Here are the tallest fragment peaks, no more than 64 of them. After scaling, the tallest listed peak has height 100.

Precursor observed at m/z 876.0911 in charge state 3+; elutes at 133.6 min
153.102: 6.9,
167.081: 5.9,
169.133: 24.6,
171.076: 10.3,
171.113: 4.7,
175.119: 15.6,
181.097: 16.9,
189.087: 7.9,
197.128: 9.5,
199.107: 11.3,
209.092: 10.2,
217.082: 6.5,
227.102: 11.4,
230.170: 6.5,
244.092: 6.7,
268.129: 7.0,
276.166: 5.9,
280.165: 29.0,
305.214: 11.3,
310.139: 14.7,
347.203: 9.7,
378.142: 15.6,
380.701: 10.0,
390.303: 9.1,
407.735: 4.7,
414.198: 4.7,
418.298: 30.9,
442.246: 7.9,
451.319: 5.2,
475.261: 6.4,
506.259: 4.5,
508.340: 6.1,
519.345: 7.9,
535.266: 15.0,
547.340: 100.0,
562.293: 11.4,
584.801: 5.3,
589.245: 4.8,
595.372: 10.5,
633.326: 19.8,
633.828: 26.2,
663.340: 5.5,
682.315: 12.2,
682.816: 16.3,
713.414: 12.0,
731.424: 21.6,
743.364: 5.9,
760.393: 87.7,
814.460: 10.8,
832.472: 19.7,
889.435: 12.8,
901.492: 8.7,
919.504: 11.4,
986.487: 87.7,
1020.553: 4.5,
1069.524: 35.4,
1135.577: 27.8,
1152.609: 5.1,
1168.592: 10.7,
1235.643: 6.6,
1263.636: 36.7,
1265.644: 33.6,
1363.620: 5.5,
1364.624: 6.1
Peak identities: y1+ at 175.119, y2+ at 276.166, y3+ at 347.203, y4+ at 475.261, y5+ at 562.293, y6+ at 663.340, y7+ at 760.393, y7++ at 380.701, y8+ at 889.435, y9+ at 986.487, y12+ at 1363.620, y12++ at 682.315, b1+ at 418.298, b2+ at 547.340, b4+ at 731.424, b5+ at 832.472, b6+ at 919.504, b7+ at 1020.553, b8+ at 1135.577, b9+ at 1263.636, y7-NH3+ at 743.364, y10-H3PO4+ at 1069.524, y10-H3PO4++ at 535.266, y11-H3PO4+ at 1168.592, y11-H3PO4++ at 584.801, y12-H3PO4+ at 1265.644, y12-H3PO4++ at 633.326, b4-H2O+ at 713.414, b5-H2O+ at 814.460, b6-H2O+ at 901.492, a1+ at 390.303, a2+ at 519.345, a9+ at 1235.643, int(PV-CO) at 169.133, int(ST-H2O) at 171.076, int(PT-CO) at 171.113, int(PT-H2O) at 181.097, int(ST) at 189.087, int(PV) at 197.128, int(PT) at 199.107, int(EP-H2O) at 209.092, int(TD) at 217.082, int(EP) at 227.102, int(DQ) at 244.092, int(PVT(+79.97)) at 378.142, int(PTSQ) at 414.198, int(PSTSTD) at 589.245, intact tag at 305.214, y12-H3PO4++ 13C at 633.828, y12++ 13C at 682.816, y12+ 13C at 1364.624
Match: (+304.21)-LEPSTSTDQPVT(+79.97)PEPTSQATR
Certainty: 99%
Runners-up: n/a
Formula: C101[13C]7H178N27[15N]2O44P
Calculated mass: 2625.2496 Da
Explained intensity: 89%
Bonds covered: 17 of 20
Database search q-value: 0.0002
Observed mass: 2625.251 Da

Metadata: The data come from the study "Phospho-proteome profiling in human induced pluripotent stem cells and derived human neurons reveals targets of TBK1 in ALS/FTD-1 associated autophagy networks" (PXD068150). The sample analysed here came from Homo sapiens. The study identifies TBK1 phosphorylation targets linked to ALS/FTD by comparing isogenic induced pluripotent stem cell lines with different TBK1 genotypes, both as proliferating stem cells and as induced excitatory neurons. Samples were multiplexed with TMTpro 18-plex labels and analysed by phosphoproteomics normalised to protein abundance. Sample details: method: TMTpro 18-plex, Orbitrap HCD MS2. Proteins were subjected to digestion with trypsin. Fragmentation: HCD.